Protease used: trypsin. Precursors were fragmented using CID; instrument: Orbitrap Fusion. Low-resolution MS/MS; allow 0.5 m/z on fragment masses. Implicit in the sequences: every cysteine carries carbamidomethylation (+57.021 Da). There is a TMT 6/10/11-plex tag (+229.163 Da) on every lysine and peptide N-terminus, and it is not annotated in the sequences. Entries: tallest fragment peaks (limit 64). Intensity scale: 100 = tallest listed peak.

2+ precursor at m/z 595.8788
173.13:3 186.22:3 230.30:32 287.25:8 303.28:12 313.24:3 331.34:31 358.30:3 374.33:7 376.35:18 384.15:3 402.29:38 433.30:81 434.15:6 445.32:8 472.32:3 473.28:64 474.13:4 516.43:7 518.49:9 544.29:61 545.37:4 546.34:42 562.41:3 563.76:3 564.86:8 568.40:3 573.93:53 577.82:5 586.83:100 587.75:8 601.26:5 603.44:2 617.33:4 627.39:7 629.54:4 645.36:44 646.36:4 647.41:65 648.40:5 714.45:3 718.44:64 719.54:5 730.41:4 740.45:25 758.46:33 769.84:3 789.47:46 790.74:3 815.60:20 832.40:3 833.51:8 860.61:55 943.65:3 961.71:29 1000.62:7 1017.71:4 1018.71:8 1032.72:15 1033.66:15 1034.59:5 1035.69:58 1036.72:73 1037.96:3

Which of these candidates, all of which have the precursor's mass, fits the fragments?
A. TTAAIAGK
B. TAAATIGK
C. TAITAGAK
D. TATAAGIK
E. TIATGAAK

(B)
Ion matches (b and y): 8 for A, 14 for B, 6 for C, 10 for D and 6 for E.

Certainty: 99%
Ions assigned: a1 (303.28), b1 (331.34), y1-H2O (358.30), a2 (374.33), y1 (376.35), b2-H2O (384.15), b2 (402.29), y2 (433.30), y2 M+1 (434.15), a3 (445.32), b3 (473.28), b3 M+1 (474.13), b4 (544.29), b4 M+1 (545.37), y3 (546.34), parent-H2O 2+ (586.83), a5 (617.33), b5-H2O (627.39), b5 (645.36), b5 M+1 (646.36), y4 (647.41), y4 M+1 (648.40), y5 (718.44), y5 M+1 (719.54), a6 (730.41), b6-H2O (740.45), b6 (758.46), y6 (789.47), b7 (815.60), y7 (860.61)